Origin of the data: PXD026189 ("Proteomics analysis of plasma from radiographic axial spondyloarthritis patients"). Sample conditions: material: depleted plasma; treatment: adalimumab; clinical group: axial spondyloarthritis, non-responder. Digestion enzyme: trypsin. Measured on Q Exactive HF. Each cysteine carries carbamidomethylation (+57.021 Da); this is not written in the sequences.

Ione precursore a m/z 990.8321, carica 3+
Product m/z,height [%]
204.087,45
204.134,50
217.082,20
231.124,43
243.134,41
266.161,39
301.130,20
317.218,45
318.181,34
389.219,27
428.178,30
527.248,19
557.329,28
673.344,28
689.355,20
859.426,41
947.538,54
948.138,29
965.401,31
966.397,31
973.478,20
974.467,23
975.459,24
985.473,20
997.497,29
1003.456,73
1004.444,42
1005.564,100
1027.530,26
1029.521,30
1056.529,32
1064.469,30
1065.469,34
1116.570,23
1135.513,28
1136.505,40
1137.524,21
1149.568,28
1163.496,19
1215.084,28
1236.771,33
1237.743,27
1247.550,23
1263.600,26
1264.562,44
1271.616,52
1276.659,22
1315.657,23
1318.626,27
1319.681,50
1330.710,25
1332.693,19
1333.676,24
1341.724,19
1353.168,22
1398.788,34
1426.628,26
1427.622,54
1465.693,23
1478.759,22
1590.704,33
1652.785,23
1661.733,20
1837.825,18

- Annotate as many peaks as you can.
  204.134 → y2
317.218 → y3
1005.564 → y9
1056.529 → y19^2
1149.568 → y20^2
1215.084 → y21^2
1271.616 → y22^2
1353.168 → y23^2
948.138 → y24^3
266.161 → b2
673.344 → b5
859.426 → b6
1029.521 → b8
1116.570 → b9
1318.626 → b11
1465.693 → b12
1837.825 → b15
974.467 → b16-H2O^2
1137.524 → b19-NH3^2

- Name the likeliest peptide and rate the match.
  KHYLMWGLSSDFWGEKPN[+0.9840]LSYIIGK
ID confidence: 90%